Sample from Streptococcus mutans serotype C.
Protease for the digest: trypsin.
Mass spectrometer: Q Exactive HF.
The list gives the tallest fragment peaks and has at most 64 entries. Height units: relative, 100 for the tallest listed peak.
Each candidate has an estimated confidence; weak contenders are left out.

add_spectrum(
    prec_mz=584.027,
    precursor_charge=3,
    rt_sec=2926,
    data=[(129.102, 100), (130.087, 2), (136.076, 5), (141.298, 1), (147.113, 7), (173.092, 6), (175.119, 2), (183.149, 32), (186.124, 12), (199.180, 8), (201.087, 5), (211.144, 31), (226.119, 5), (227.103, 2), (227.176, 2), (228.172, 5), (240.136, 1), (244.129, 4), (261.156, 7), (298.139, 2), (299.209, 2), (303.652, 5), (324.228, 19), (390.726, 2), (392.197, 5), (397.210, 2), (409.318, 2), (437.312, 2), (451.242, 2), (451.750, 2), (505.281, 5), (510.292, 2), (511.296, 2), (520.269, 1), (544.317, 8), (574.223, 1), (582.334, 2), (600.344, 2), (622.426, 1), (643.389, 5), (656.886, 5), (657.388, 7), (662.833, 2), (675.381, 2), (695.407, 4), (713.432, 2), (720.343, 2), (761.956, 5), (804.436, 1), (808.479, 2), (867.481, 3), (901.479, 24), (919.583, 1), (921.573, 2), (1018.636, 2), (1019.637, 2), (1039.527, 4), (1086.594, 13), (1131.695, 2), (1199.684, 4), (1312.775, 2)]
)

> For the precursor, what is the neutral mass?
1749.059 Da. Working: subtract the proton mass 1.00728 from the m/z, then multiply by 3.

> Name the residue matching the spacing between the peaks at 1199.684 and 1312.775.
The peaks are 113.091 apart, matching leucine or isoleucine (L/I) with residue mass 113.084.

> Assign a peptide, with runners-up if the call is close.
VKPIIIGKPEAVIMNK (prob. 99%)

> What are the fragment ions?
y1 at 147.113; y2 at 261.156; y3 at 392.197; y4 at 505.281; y6 at 675.381; y7 at 804.436; y8 at 901.479; y8^2+ at 451.242; y10 at 1086.594; y11 at 1199.684; y11^2+ at 600.344; y12 at 1312.775; y12^2+ at 656.886; y13^2+ at 713.432; y14^2+ at 761.956; b2 at 228.172; y1-H2O at 129.102; y1-NH3 at 130.087; y2-NH3 at 244.129; b2-NH3 at 211.144; b6-NH3^2+ at 324.228; internal-PEA at 298.139; internal-IGK at 299.209; internal-PEAV at 397.210; internal-PIII at 437.312; internal-PEAVI at 510.292; internal-PIIIGK at 622.426; y12^2+ 13C at 657.388
Likely co-fragmented peptide: AEIDGDIGDSHVGLQAR, 3+, precursor 584.95. Ions: y1 at 175.119; b2 at 201.087; y5 at 544.317; y6 at 643.389; y8 at 867.481; y10 at 1039.527